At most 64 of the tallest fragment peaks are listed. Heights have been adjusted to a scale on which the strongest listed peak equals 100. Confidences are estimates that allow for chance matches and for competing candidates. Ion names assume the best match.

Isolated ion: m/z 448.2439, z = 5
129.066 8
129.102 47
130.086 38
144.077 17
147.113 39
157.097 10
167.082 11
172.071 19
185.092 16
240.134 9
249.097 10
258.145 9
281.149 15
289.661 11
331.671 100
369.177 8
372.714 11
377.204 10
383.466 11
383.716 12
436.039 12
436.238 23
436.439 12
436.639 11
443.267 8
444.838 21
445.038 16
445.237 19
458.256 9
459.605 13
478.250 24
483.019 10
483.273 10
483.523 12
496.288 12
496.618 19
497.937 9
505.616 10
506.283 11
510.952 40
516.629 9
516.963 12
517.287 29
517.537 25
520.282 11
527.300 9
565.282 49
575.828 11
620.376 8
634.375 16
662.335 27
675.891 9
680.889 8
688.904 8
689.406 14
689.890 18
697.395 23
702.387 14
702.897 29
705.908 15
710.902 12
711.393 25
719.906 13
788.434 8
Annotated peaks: {"y1 +K": 147.113, "y3 +TE": 377.204, "y4 +T": 478.250, "y5 +S": 565.282, "y6 +P": 662.335, "y6^2": 331.671, "y13^3": 497.937, "b4^2": 289.661, "b12^2": 719.906, "b13^2 +H": 788.434, "y1-18": 129.102, "y1-17": 130.086, "y2-18": 258.145, "b4-17^2": 281.149, "b12-18^2": 710.902, "b12-17^2": 711.393, "precursor-17^5": 444.838, "precursor-17^5+i": 445.038, "precursor-17^5+2i": 445.237}
Best match: QH[Carbamidomethyl]VRPAPPRLQTHPSTTEK
ID confidence: less likely, 15%
Other possibilities: [Carbamidomethyl]-QHVRPAPPRLQTHPSTTEK, less likely, 10%
These differ only in where the modification sits.
Precursor neutral mass: 2236.183 Da

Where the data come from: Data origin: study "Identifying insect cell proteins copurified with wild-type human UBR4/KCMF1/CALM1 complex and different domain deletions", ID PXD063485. The sample was obtained from Trichoplusia ni. Sample details: strain: High Five cells; material: purified recombinant human UBR4/KCMF1/CALM1 complex with copurified insect proteins; extract: HisTrap affinity and size-exclusion purification. Proteins were digested with trypsin. The mass spectrometer used was Orbitrap Exploris 480, with HCD as the fragmentation method.